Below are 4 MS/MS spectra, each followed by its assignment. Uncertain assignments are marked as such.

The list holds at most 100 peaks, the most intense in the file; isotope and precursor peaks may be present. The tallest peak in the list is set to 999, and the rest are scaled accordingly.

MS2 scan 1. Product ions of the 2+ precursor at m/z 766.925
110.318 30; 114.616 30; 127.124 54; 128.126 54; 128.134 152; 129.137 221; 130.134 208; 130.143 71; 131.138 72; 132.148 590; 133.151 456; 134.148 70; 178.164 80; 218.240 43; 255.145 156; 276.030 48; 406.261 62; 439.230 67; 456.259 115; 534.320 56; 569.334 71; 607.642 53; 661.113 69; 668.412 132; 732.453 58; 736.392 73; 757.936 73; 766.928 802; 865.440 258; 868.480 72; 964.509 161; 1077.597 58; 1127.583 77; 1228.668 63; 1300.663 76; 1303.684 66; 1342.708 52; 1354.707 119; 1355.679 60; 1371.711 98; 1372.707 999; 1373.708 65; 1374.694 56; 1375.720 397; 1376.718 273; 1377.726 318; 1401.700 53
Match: [TMTpro]-TQMAEVLPSPR
Match confidence: confident
Modified residues: a TMTpro tag on the N-terminus
Source protein: DNA topoisomerase 2-alpha (TOP2A, P11388)
Precursor neutral mass: 1531.835 Da
Peak labels: 766.93 (prec^2) | 132.15 (reporter ion) | 133.15 (reporter ion) | 865.44 (b5) | 129.14 (reporter ion) | 130.13 (reporter ion) | 964.51 (b6) | 255.15 (y2-NH3) | 128.13 (reporter ion) | 668.41 (y6) | 456.26 (y4) | 1127.58 (y10) | 736.39 (b4) | 131.14 (reporter ion) | 868.48 (y8) | 569.33 (y5) | 130.14 (reporter ion) | 134.15 (reporter ion) | 439.23 (y4-NH3) | 406.26 (b1) | 1077.60 (b7) | 534.32 (b2) | 128.13 (reporter ion) | 127.12 (reporter ion)

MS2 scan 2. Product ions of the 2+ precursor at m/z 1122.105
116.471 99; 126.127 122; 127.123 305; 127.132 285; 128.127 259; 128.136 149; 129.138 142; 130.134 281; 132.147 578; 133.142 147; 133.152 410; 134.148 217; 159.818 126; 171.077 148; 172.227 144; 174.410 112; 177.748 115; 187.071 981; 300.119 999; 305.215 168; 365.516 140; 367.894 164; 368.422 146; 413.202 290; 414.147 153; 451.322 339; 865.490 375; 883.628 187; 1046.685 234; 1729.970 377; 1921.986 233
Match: [Acetyl]-AGELTPEEEAQYK[TMTpro]K[TMTpro]
Match confidence: confident
Modified residues: acetylation on the N-terminus, a TMTpro tag on K13 and a TMTpro tag on K14
Source protein: Calmodulin-like protein 5 (CALML5, Q9NZT1)
Precursor neutral mass: 2242.195 Da
Peak labels: 300.12 (b3) | 187.07 (internal-GE) | 132.15 (reporter ion) | 133.15 (reporter ion) | 1729.97 (y9) | 865.49 (y9^2) | 451.32 (y1) | 127.12 (reporter ion) | 413.20 (b4) | 127.13 (reporter ion) | 130.13 (reporter ion) | 128.13 (reporter ion) | 1046.69 (y3) | 134.15 (reporter ion) | 883.63 (y2) | 305.22 (intact tag) | 128.14 (reporter ion) | 171.08 (b2) | 133.14 (reporter ion) | 129.14 (reporter ion) | 126.13 (reporter ion)

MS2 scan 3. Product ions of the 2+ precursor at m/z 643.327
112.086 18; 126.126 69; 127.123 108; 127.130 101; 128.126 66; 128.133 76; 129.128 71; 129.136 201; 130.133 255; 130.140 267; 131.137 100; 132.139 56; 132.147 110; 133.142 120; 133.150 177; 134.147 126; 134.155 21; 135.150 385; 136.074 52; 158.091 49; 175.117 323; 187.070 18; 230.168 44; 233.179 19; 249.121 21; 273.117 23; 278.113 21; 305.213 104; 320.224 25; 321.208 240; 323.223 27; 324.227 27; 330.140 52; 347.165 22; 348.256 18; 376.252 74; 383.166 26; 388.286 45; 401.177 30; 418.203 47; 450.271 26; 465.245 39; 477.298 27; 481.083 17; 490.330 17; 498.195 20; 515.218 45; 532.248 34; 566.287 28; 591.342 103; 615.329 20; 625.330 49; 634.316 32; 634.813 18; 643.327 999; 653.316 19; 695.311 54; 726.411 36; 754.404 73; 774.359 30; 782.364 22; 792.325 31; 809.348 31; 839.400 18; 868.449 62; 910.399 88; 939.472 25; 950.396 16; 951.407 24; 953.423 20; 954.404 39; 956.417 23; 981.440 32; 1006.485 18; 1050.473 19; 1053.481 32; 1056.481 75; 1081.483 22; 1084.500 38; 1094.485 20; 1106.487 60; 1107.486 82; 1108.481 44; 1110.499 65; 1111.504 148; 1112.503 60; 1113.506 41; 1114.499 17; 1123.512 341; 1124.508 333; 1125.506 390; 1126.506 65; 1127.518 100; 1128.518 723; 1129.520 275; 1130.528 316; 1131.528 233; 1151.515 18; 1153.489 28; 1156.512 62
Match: [TMTpro]-ATNYNAGDR
Match confidence: confident
Modified residues: a TMTpro tag on the N-terminus
Source protein: Lysozyme C (LYZ, P61626)
Precursor neutral mass: 1284.639 Da
Peak labels: 643.33 (prec^2) | 135.15 (reporter ion) | 175.12 (y1) | 130.14 (reporter ion) | 130.13 (reporter ion) | 129.14 (reporter ion) | 133.15 (reporter ion) | 134.15 (reporter ion) | 133.14 (reporter ion) | 132.15 (reporter ion) | 127.12 (reporter ion) | 305.21 (intact tag) | 591.34 (b3) | 127.13 (reporter ion) | 131.14 (reporter ion) | 910.40 (y8) | 128.13 (reporter ion) | 376.25 (b1) | 754.40 (b4) | 129.13 (reporter ion) | 126.13 (reporter ion) | 128.13 (reporter ion) | 868.45 (b5) | 132.14 (reporter ion) | 695.31 (y6) | 136.07 (imm Y) | 330.14 (y3-NH3) | 158.09 (y1-NH3) | 418.20 (y4) | 515.22 (y5-NH3) | 726.41 (a4) | 532.25 (y5) | 634.32 (prec-H2O^2) | 809.35 (y7) | 792.33 (y7-NH3) | 401.18 (y4-NH3) | 477.30 (b2) | 939.47 (b6) | 273.12 (y2-NH3) | 347.17 (y3) | 134.16 (reporter ion) | 348.26 (a1) | 112.09 (imm R-NH3) | 634.81 (prec-H2O^2 13C)

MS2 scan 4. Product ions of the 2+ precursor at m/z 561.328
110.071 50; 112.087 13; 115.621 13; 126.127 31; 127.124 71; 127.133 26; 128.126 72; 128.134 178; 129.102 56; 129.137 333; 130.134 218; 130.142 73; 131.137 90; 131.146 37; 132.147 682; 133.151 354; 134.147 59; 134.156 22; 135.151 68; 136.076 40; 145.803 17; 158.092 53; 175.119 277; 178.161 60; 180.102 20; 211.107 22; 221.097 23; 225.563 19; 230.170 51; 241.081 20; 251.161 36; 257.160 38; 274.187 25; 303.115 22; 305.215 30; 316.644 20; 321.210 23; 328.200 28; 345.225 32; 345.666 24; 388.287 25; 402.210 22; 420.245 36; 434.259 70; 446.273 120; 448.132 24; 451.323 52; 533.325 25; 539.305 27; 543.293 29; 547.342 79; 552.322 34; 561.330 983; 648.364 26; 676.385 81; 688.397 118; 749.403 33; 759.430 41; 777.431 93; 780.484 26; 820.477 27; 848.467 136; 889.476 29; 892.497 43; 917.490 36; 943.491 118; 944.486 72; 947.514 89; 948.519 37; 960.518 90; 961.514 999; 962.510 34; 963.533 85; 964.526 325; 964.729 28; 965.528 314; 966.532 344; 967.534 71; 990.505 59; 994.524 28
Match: [TMTpro]-ELETAVR
Match confidence: tentative
Not ruled out: [TMTpro]-ELEATVR (doubtful)
The order of two neighbouring residues is in doubt.
Precursor neutral mass: 1120.641 Da
Peak labels for the first candidate: 561.33 (prec^2) | 132.15 (reporter ion) | 133.15 (reporter ion) | 129.14 (reporter ion) | 175.12 (y1) | 130.13 (reporter ion) | 128.13 (reporter ion) | 848.47 (b5) | 446.27 (y4) | 688.40 (y6) | 777.43 (b4) | 131.14 (reporter ion) | 676.39 (b3) | 547.34 (b2) | 130.14 (reporter ion) | 128.13 (reporter ion) | 127.12 (reporter ion) | 434.26 (b1) | 135.15 (reporter ion) | 134.15 (reporter ion) | 158.09 (y1-NH3) | 759.43 (b4-H2O) | 257.16 (y2-NH3) | 131.15 (reporter ion) | 552.32 (prec-H2O^2) | 345.23 (y3) | 126.13 (reporter ion) | 305.22 (intact tag) | 328.20 (y3-NH3) | 820.48 (a5) | 127.13 (reporter ion) | 274.19 (y2) | 134.16 (reporter ion) | 112.09 (imm R-NH3)

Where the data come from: Organism of origin: Homo sapiens. The sample: strain: HAP1; material: cells; genotype: MTHFD1 K56R; extract: BFP pulldown. For digestion, trypsin was used. Acquisition details: instrument Orbitrap Fusion Lumos, fragmentation HCD.